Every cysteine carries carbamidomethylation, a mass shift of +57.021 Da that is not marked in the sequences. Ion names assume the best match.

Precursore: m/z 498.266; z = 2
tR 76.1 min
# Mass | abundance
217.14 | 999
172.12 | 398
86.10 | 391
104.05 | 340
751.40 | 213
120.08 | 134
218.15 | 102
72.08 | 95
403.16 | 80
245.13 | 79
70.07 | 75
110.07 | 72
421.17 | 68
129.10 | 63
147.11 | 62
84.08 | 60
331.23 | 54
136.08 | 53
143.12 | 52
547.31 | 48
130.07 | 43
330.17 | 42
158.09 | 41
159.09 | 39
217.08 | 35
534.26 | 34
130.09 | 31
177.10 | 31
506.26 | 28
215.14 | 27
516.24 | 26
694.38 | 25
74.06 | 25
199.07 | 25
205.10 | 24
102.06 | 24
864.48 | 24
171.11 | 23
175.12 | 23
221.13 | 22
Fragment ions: 147.11 y1 +K, 218.15 y2 +A, 331.23 y3 +I, 547.31 y5 +SE, 694.38 y6 +F, 751.40 y7 +G, 864.48 y8 +I, 245.13 b2 +MI, 129.10 y1-H2O, 130.09 y1-NH3, 217.14 a2, 143.12 internal IG-CO, 171.11 internal IG, 177.10 internal GF-CO, 199.07 internal SE-H2O, 205.10 internal GF, 217.08 internal SE, 330.17 internal SEI, 421.17 internal GFSE, 84.08 imm. K-NH3, 86.10 imm. L/I, 102.06 imm. E, 104.05 imm. M, 120.08 imm. F
Assignment: MIGFSEIAK - very strong, 99%
Mods: none
Calculated monoisotopic mass: 994.5158 Da
Bond coverage: 7 of 8
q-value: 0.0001
Measured neutral mass: 994.517 Da
Residues the ladder does not order: S5-E6

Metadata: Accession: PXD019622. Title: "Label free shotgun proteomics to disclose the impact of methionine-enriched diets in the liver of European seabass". The biological material was derived from Dicentrarchus labrax. Experimental condition: material: liver; time: 85 days of feeding. Enzyme used for proteolysis: trypsin. MS instrument: Q Exactive.